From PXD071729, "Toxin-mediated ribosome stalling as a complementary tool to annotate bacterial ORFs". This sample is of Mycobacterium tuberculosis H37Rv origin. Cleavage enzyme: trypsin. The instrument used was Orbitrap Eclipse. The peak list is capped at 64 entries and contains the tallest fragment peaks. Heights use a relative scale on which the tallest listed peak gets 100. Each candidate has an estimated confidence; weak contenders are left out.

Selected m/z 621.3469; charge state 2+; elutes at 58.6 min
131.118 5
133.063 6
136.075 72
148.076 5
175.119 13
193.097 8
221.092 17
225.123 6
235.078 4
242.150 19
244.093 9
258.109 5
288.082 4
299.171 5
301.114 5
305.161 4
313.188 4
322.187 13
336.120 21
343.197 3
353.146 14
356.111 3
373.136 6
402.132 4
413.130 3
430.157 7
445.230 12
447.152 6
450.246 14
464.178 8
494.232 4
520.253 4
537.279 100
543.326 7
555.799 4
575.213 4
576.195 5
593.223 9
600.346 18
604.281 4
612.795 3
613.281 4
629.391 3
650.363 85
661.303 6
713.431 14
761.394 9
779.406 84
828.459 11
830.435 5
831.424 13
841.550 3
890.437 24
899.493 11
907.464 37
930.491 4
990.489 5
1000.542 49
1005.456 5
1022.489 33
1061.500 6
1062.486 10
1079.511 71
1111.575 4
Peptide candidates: {"IQTADLGPVATR": "high"}
Mods: none | Monoisotopic mass: 1240.6776 Da | Explained intensity: 18% | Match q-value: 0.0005 | Protein match: Possible bifunctional enzyme: 2-hydroxyhepta-2,4-diene-1,7-dioate isomerase (HHDD isomerase) + cyclase/dehydrase (Rv0939, O86346) | Protein positions: 442-453 | Observed mass: 1240.679 Da | Residues the ladder does not order: I1-Q2, P8-T11
Peak identities: y1 (175.119), b2-NH3 (225.123), b2 (242.150), b3 (343.197), y9^2 (450.246), y5 (543.326), y11-H2O^2 (555.799), y6 (600.346), y7 (713.431), y8 (828.459), y9 (899.493), y10 (1000.542), y11-NH3 (1111.575)
Probable second peptide in the scan: YGDQEISQFR, charge 2, m/z 621.79; its peaks: b2 (221.092), y2 (322.187), b3 (336.120), b4 (464.178), y4 (537.279), b5 (593.223), y5 (650.363), y6 (779.406), y7 (907.464), y8 (1022.489), y9 (1079.511)